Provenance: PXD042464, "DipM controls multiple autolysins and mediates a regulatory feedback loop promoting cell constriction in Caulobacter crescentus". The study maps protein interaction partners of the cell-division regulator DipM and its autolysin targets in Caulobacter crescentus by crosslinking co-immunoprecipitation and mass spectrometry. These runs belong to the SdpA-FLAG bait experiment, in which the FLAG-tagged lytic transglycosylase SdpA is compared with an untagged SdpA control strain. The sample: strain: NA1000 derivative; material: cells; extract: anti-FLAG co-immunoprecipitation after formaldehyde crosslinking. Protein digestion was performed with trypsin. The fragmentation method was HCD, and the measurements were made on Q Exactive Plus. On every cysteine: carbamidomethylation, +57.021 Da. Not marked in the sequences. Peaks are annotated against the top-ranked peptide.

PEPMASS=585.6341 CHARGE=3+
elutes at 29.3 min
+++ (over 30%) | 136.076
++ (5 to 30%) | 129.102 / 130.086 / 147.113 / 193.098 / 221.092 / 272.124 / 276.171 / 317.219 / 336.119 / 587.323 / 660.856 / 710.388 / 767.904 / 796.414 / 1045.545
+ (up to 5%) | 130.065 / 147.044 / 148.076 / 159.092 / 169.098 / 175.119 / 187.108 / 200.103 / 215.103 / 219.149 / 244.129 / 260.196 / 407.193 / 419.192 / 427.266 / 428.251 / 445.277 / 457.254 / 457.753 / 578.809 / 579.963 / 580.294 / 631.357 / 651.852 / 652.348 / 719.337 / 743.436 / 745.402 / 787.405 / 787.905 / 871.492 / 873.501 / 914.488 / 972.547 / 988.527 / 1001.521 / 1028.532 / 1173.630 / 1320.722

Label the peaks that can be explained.
129.10 [y1-H2O], 130.09 [y1-NH3], 136.08 [Imm-Y], 147.11 [y1], 159.09 [Imm-W], 187.11 [int. DV-CO], 193.10 [a2], 215.10 [int. DV], 221.09 [b2], 244.13 [int. DK], 260.20 [y2], 272.12 [int. GDV], 276.17 [int. FK], 317.22 [y3], 336.12 [b3], 419.19 [int. GDVF], 427.27 [y4-H2O], 428.25 [y4-NH3], 445.28 [y4], 578.81 [y10-NH3++], 579.96 [prec-NH3+++], 580.29 [prec-NH3+++ M+1], 587.32 [y10++], 631.36 [y5], 651.85 [y11-H2O++], 652.35 [y11-NH3++], 660.86 [y11++], 710.39 [y12++], 745.40 [y6], 767.90 [y13++], 787.41 [y14-H2O++], 787.91 [y14-NH3++], 796.41 [y14++], 873.50 [y7], 988.53 [y8], 1045.55 [y9], 1173.63 [y10]

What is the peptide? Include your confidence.
YGDVFKGDKNWQGIK, 0.99

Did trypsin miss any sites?
2, after K6 and K9.